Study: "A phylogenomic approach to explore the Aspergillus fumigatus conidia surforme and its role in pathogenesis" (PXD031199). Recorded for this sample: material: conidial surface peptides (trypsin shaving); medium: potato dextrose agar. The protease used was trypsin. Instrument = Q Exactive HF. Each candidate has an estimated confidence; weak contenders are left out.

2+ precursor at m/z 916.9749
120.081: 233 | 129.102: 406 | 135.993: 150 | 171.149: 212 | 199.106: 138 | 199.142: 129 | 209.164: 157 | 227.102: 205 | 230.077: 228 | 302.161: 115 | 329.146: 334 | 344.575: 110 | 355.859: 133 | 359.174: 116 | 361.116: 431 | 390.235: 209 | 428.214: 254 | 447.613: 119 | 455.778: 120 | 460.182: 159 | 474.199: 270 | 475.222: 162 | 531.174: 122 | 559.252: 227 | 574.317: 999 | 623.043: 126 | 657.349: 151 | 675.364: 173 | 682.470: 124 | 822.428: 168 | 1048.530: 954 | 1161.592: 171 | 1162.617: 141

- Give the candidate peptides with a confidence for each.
  VVDNMIIPEFTPSSGVK (prob. 99%)

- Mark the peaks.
  120.081: imm F
129.102: y1-H2O
171.149: a2
199.106: internal-TP
199.142: b2
227.102: internal-PE
230.077: internal-DN
329.146: internal-VDN
359.174: internal-NMI
361.116: internal-DNM
390.235: y4
428.214: b4
460.182: internal-VDNM
474.199: internal-DNMI
559.252: b5
574.317: y6
657.349: y7-H2O
675.364: y7
822.428: y8
1048.530: y10
1161.592: y11

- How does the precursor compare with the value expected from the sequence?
  Calculated m/z: 916.9768; error: -2.0 ppm.

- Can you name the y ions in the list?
  y4, y6, y7, y8, y10 and y11.

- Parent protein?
  E1 ubiquitin-activating enzyme (IFM53868_02733, A0ABQ1AE47, Aspergillus udagawae), residues 763 to 779 (other genes whose proteins hold it: 4).